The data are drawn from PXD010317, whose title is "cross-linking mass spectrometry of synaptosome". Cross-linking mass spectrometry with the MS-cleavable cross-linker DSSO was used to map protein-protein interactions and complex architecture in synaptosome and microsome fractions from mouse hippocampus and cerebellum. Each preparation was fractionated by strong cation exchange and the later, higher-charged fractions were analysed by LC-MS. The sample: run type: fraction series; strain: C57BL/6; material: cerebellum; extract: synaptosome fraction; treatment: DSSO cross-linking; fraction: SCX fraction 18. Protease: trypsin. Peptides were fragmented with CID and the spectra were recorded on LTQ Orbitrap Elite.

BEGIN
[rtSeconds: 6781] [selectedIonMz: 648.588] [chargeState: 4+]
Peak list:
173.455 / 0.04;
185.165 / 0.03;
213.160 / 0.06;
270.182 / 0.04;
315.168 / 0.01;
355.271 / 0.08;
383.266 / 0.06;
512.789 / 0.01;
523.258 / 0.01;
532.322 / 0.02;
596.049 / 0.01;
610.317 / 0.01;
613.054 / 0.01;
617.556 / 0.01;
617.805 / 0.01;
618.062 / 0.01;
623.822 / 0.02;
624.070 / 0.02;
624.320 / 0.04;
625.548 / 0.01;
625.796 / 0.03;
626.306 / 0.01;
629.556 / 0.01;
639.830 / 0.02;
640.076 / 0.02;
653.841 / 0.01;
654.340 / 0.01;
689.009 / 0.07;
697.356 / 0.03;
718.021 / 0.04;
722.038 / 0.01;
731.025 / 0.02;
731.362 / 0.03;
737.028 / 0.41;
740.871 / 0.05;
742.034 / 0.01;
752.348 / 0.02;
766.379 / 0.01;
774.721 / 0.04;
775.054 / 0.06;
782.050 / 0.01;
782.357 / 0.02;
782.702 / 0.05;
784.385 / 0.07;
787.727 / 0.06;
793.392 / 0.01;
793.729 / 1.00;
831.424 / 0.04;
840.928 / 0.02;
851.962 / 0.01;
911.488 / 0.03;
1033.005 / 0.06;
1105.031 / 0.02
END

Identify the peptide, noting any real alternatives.
VLGIGSPASELSSSSINAHHDPFLR, 99%

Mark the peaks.
185.165: a2 | 213.160: b2 | 270.182: b3 | 315.168: internal SIN | 355.271: a4 | 383.266: b4 | 523.258: y14³⁺ | 532.322: y4 | 610.317: y10²⁺ | 623.822: y24⁴⁺ | 624.070: y24⁴⁺+i | 624.320: y24⁴⁺+2i | 653.841: y11²⁺ | 654.340: y11²⁺+i | 689.009: y19³⁺ | 697.356: y12²⁺ | 718.021: y20³⁺ | 737.028: y21³⁺ | 740.871: y13²⁺ | 774.721: y22³⁺ | 775.054: y22³⁺+i | 784.385: y14²⁺ | 793.729: y23³⁺ | 831.424: y24³⁺ | 840.928: y15²⁺ | 911.488: b10 | 1033.005: y19²⁺ | 1105.031: y21²⁺